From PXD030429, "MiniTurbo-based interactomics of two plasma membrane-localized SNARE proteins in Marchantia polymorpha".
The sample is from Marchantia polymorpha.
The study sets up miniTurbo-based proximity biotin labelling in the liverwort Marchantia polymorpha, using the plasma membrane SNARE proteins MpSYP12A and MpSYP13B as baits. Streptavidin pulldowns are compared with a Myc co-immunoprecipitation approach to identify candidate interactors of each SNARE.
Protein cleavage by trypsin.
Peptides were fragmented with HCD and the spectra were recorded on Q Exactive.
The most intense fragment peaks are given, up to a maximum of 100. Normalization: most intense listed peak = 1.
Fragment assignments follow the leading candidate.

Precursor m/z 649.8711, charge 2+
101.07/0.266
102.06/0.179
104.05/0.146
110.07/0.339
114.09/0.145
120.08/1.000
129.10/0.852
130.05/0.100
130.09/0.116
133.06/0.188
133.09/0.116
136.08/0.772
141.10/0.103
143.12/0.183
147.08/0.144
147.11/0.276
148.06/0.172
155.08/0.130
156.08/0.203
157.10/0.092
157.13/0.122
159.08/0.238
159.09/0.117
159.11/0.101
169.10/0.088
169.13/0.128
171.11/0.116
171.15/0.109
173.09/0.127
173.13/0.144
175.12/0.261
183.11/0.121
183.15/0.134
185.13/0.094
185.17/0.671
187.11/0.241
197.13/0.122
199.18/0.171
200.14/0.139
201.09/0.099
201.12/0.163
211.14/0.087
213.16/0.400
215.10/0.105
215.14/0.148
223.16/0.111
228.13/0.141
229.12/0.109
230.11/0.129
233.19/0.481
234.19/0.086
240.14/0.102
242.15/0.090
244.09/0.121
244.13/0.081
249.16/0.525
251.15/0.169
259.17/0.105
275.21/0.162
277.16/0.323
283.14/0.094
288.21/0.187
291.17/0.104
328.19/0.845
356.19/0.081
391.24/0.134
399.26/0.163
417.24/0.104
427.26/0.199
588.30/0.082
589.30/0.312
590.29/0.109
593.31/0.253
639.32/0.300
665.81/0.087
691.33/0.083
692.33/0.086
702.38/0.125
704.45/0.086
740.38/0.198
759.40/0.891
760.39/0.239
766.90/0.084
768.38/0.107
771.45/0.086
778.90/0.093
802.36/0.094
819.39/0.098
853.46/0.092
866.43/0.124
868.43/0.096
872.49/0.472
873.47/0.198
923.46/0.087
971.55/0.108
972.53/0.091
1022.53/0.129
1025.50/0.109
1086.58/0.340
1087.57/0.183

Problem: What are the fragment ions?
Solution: y1 +R at 175.12; y2 +L at 288.21; y3 +E at 417.24; y5 +GD at 589.30; y6 +I at 702.38; y7 +G at 759.40; y8 +L at 872.49; y9 +V at 971.55; y10 +D at 1086.58; b2 +VL at 213.16; b3 +D at 328.19; b4 +V at 427.26; a2 at 185.17; a4 at 399.26; internal-GIG at 228.13; E immonium at 102.06

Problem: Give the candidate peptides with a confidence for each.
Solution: VLDVLGIGDELR
Conf.: confident

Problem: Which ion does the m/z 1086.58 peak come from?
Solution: The signal at m/z 1086.58 is annotated y10: the last 10 residues (DVLGIGDELR), charge 1+.

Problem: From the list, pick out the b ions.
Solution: b2, b3 and b4.

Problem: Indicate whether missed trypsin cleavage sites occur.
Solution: No, none.

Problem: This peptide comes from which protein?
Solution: FAD-binding domain-containing protein (AXG93_291s1230, A0A176VHK1), residues 149 to 160.